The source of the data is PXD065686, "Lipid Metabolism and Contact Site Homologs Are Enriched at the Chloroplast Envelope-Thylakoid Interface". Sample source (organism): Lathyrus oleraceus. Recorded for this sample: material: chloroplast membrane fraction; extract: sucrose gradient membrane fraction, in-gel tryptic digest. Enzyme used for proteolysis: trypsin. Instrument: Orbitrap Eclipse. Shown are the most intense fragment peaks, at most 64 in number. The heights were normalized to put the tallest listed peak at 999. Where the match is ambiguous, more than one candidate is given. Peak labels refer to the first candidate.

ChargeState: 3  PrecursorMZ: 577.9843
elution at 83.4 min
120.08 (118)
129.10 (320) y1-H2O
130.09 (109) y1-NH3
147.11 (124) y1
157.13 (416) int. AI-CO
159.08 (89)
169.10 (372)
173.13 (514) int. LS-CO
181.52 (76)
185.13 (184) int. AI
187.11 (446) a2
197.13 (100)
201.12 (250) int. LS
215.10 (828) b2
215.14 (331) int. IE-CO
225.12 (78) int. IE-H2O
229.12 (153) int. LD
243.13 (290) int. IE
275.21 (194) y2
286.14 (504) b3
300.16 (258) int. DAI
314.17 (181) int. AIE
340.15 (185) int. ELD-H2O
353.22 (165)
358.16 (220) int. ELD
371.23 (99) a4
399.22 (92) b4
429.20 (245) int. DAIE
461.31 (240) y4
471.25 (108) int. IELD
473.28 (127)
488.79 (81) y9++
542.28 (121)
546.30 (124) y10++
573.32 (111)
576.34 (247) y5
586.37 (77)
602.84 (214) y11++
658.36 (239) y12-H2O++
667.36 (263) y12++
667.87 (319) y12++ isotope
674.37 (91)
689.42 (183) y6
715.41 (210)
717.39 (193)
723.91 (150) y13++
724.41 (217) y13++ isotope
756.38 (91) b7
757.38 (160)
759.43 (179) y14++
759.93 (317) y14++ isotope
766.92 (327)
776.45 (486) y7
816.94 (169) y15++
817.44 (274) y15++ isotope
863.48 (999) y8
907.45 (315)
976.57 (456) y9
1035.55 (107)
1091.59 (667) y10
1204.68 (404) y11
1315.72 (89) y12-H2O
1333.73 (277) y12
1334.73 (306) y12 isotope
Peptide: VDAIELDLSSLDSVKK [99%]
Mods: none; Molecular formula: C75H130N18O28; Calculated mass: 1730.9302 Da; Bond coverage: 14 of 15; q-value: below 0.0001